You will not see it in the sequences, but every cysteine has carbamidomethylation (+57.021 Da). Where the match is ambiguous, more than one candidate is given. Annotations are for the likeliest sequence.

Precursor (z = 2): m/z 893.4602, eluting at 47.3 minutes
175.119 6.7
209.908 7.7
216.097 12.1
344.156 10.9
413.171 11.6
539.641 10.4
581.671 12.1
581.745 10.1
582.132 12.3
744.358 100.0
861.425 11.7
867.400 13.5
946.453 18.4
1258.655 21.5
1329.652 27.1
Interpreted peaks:
175.12 → y1 +R
744.36 → y7
946.45 → y9 +TT
1258.66 → y12 +AQL
1329.65 → y13 +A
216.10 → b2 +SQ
344.16 → b3 +Q
Proposed peptide: SQQIAAQLTTPPSSNSR (confidence 90%)
Modifications: none
Molecular formula: C73H124N24O28
Theoretical neutral mass: 1784.9017 Da
Error: +2.3 ppm
Matched intensity: 69%
Backbone bonds with an ion: 7 of 16
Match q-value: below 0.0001
From protein: Synaptopodin (Synpo, Q8CC35)
Position in protein: 147-163
Protein's organism: Mus musculus
Measured neutral mass: 1784.906 Da

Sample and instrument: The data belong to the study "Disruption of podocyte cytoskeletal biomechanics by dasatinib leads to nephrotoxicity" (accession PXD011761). Sample organism: Mus musculus. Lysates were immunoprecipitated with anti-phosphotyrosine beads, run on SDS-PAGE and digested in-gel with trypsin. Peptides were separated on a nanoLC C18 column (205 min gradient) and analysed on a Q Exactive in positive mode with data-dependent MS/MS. The sample: strain: conditionally immortalized mouse podocyte line; material: differentiated podocytes (cultured cells); treatment: dasatinib; dose: 2 µM; time: 1 h treatment; extract: phosphotyrosine immunoprecipitation, in-gel trypsin digest. Enzyme: trypsin. The mass spectrometer was Q Exactive.